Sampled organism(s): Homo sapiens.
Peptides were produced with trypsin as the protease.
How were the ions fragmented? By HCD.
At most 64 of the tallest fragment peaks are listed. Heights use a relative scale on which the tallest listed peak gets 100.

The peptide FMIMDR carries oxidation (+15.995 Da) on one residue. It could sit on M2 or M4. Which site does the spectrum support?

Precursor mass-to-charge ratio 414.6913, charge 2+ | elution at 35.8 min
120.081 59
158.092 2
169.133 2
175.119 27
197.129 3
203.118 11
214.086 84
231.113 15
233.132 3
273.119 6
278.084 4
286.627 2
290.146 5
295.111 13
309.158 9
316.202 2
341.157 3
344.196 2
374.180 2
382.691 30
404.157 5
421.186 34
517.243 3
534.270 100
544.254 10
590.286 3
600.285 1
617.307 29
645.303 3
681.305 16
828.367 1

The site turns out to be M2: FM[Oxidation]IMDR. Evidence: b_2 at 295.111, y_3 at 421.186 and y_4 at 534.270. Fits M2. Does not fit M4.

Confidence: very high, 99%
Interpreted peaks: y_1 175.119, y_2 290.146, y_3 421.186, y_4 534.270, y_5 681.305, y_5²⁺ 341.157, b_2 295.111, y_1-NH3 158.092, y_2-NH3 273.119, y_3-NH3 404.157, y_4-NH3 517.243, y_5-CH4SO 617.307, y_5-CH4SO²⁺ 309.158, b_2-CH4SO 231.113, b_3-CH4SO 344.196, parent-CH4SO²⁺ 382.691, imm(F) 120.081